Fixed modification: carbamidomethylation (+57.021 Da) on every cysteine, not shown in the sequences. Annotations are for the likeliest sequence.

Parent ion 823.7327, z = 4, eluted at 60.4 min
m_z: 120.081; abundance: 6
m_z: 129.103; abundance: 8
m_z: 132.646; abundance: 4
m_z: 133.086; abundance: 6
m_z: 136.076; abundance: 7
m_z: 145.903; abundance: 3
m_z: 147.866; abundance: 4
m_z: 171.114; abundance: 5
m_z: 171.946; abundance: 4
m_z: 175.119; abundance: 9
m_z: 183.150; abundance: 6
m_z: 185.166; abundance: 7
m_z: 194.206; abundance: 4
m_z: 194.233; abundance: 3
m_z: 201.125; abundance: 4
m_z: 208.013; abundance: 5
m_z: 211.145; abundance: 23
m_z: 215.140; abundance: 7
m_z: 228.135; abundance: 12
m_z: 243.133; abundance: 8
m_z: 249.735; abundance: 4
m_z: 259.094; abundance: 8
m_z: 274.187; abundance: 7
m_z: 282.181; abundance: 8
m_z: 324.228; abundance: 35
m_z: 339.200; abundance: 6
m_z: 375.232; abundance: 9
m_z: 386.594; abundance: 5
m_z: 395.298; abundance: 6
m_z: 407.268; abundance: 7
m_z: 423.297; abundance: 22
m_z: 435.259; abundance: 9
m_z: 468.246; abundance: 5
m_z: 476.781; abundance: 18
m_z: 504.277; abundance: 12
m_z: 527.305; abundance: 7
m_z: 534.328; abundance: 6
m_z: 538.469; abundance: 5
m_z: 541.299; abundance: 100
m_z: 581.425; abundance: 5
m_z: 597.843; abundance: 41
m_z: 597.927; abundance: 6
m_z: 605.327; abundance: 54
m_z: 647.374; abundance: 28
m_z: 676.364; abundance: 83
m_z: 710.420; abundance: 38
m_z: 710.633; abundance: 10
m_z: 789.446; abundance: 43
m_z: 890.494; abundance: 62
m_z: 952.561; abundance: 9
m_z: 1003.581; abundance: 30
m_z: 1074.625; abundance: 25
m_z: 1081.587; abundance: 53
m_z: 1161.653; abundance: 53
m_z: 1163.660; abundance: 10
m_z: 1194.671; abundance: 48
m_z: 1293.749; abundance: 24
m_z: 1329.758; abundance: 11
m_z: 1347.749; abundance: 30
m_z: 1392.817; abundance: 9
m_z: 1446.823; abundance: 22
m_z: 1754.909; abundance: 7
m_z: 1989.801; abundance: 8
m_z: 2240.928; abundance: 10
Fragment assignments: {"y1": 175.119, "y2": 274.187, "y3": 375.232, "y4": 504.277, "y5": 605.327, "y6": 676.364, "y7": 789.446, "y8": 890.494, "y9": 1003.581, "y10": 1074.625, "y11": 1161.653, "y13": 1347.749, "y14": 1446.823, "b1": 171.114, "b2": 228.135, "b5-NH3": 468.246, "internal PL-CO": 183.150, "internal IS": 201.125, "internal PL": 211.145, "internal LT": 215.140, "internal LE": 243.133, "internal EE": 259.094, "internal PLL": 324.228, "internal PLLV": 423.297}
Possible identities:
1. [Acetyl]-KGGISNILEELVVQPLLVSVSALTLATETVR | 0.90
Mods: acetylation on the N-terminus
Calculated monoisotopic mass: 3290.8701 Da
Error: +9.6 ppm
Backbone bonds with an ion: 15 of 30
Taxon: Homo sapiens
Order not fixed by the main ion series: G3-L17, S19-V20

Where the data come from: Origin (species): Homo sapiens. Proteolysis: trypsin. Fragmentation method: HCD.